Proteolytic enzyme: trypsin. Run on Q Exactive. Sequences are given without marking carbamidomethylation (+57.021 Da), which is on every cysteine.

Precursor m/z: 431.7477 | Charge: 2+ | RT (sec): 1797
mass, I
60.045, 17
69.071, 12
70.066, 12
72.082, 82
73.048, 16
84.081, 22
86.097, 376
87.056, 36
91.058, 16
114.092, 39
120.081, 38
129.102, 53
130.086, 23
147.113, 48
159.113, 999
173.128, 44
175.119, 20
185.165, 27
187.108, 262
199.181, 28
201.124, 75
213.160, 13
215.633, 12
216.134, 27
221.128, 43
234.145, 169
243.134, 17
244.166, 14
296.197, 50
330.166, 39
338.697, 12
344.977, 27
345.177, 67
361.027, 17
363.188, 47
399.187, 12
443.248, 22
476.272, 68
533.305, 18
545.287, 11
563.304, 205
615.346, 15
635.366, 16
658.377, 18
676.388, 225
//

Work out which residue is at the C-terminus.
Lysine (K).

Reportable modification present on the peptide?
Modifications to report: none.

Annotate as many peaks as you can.
147.113 y1 +K, 234.145 y2 +S, 363.188 y3 +E, 476.272 y4 +L, 563.304 y5 +S, 676.388 y6 +I, 338.697 y6++, 187.108 b2 +SV, 129.102 y1-H2O, 130.086 y1-NH3, 216.134 y2-H2O, 345.177 y3-H2O, 658.377 y6-H2O, 60.045 a1, 159.113 a2, 173.128 int. IS-CO, 185.165 int. VI-CO, 201.124 int. IS, 213.160 int. VI, 243.134 int. LE, 330.166 int. SLE, 443.248 int. ISLE, 72.082 Imm-V, 84.081 Imm-K-NH3, 86.097 Imm-L/I

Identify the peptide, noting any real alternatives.
SVISLESK [very high]

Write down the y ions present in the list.
y1, y2, y3, y4, y5 and y6.

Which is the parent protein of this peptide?
DNA gyrase subunit B (gyrB, Q0RUP2), residues 249 to 256.